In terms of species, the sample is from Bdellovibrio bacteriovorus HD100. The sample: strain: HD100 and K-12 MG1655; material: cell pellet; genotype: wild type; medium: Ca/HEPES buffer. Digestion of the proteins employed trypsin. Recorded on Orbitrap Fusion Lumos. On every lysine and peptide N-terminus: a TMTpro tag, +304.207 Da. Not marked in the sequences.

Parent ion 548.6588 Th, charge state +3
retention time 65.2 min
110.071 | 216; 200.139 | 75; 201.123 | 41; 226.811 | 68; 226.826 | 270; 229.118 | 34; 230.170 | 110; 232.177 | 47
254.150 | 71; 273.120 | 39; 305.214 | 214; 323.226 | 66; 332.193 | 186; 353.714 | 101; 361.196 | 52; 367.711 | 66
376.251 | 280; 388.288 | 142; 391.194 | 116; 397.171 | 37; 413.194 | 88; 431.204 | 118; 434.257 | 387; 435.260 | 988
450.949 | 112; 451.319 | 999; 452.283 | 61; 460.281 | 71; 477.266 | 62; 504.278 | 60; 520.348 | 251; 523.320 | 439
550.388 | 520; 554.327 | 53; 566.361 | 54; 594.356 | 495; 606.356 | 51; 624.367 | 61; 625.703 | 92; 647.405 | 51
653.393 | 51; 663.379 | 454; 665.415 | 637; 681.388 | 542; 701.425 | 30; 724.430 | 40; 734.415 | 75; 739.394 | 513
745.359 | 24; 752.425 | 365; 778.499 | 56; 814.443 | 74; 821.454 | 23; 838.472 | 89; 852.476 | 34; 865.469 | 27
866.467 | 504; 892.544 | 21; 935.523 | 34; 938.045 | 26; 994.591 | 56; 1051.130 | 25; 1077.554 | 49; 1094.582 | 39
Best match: AFASANIDVK 0.99
Molecular formula: C62[13C]14H124N14[15N]4O21
Calculated mass: 1642.9540 Da
Precursor error: +0.4 ppm
Bond coverage: 9 of 9
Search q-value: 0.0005
Source protein: 7-cyano-7-deazaguanine synthase (queC, Q6MKZ5)
Residues: 217-226
Neutral mass: 1642.955 Da
Annotation:
ion	m/z
int ID-CO	201.12
int ID	229.12
int SAN	273.12
whole tag	305.21
b1	376.25
y1	451.32
b2	523.32
y2	550.39
a3	566.36
b3	594.36
y3-H2O	647.41
a4	653.39
b4-H2O	663.38
y3	665.42
b4	681.39
a5	724.43
b5-H2O	734.42
b5	752.43
y4	778.50
a6	838.47
b6	866.47
y5	892.54
b8-NH3	1077.55
b8	1094.58